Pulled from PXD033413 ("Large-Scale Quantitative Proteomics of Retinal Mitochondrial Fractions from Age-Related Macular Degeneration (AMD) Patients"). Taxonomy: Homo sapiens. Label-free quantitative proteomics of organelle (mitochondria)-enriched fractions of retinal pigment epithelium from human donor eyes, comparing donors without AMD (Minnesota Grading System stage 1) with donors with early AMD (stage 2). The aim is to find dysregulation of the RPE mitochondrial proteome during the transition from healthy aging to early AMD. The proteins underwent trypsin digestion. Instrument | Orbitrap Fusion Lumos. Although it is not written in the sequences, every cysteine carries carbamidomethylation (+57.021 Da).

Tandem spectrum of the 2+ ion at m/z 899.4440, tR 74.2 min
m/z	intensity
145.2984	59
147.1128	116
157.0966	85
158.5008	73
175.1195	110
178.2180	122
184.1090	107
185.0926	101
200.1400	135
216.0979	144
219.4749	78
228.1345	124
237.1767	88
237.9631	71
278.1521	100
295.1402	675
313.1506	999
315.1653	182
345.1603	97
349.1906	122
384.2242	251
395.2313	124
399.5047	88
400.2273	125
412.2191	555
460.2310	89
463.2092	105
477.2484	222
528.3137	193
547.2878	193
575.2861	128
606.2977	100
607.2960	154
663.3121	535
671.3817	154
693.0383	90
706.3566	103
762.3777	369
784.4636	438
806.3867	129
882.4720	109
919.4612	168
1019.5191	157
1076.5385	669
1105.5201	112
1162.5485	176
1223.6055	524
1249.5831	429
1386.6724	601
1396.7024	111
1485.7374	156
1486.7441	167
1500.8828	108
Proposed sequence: PSQVYFGGTVVGEQAMK, 0.99
Theoretical neutral mass: 1796.8767 Da
Explained intensity: 66%
Backbone bonds with an ion: 13 of 16
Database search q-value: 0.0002
Taxon: Homo sapiens
Precursor neutral mass: 1796.873 Da
Fragment assignments:
  313.1506 b(3)
  295.1402 b(3)-H2O
  1076.5385 y(11)
  1386.6724 y(13)
  412.2191 b(4)
  663.3121 y(6)
  1223.6055 y(12)
  762.3777 y(7)
  384.2242 a(4)
  477.2484 y(4)
  547.2878 a(5)
  315.1653 int. SQV
  1486.7441 y(14) M+1
  1019.5191 y(10)
  1485.7374 y(14)
  216.0979 int. SQ
  200.1400 int. QV-CO
  575.2861 b(5)
  228.1345 int. QV
  349.1906 y(3)
  147.1128 y(1)
  185.0926 b(2)
  278.1521 y(2)
  606.2977 y(5)
  157.0966 a(2)